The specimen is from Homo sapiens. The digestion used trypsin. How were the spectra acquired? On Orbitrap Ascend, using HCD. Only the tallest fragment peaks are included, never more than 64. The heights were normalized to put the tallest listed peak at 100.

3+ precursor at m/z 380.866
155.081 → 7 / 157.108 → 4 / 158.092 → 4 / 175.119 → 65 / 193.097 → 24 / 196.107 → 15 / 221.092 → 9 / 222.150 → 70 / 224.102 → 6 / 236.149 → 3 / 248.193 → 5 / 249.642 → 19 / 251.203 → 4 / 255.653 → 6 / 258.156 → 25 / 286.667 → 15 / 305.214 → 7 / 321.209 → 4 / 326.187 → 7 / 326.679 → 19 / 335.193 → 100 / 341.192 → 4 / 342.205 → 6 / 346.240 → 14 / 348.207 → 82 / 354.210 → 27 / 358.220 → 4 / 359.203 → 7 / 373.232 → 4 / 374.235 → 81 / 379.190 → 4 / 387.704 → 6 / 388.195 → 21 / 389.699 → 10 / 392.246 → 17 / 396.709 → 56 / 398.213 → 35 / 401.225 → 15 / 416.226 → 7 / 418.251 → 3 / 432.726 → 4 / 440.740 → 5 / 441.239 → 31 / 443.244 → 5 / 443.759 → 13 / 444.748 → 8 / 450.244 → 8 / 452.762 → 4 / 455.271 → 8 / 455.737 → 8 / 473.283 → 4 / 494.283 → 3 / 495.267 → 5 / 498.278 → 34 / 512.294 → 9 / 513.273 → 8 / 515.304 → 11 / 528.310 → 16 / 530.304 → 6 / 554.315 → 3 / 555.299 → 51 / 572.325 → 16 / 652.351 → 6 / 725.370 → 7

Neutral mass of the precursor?
Neutral mass: 1139.576 Da; formula: (m/z − 1.00728) × 3.

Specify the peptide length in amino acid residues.
Number of residues: 7.

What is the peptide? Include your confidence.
{"(tmtpro)-S(ph)PGPSRR": "confident"}

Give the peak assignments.
175.119 -> y1, 418.251 -> y3, 515.304 -> y4, 258.156 -> y4^2, 572.325 -> y5, 286.667 -> y5^2, 335.193 -> y6^2, 157.108 -> y1-H2O, 158.092 -> y1-NH3, 401.225 -> y3-NH3, 498.278 -> y4-NH3, 249.642 -> y4-NH3^2, 554.315 -> y5-H2O, 555.299 -> y5-NH3, 652.351 -> y6-NH3, 326.187 -> y6-H2O^2, 326.679 -> y6-NH3^2, 528.310 -> b3-H3PO4, 348.207 -> prec-H3PO4^3, 155.081 -> internal PG, 341.192 -> internal PSR, 398.213 -> internal GPSR, 495.267 -> internal PGPSR, 305.214 -> intact tag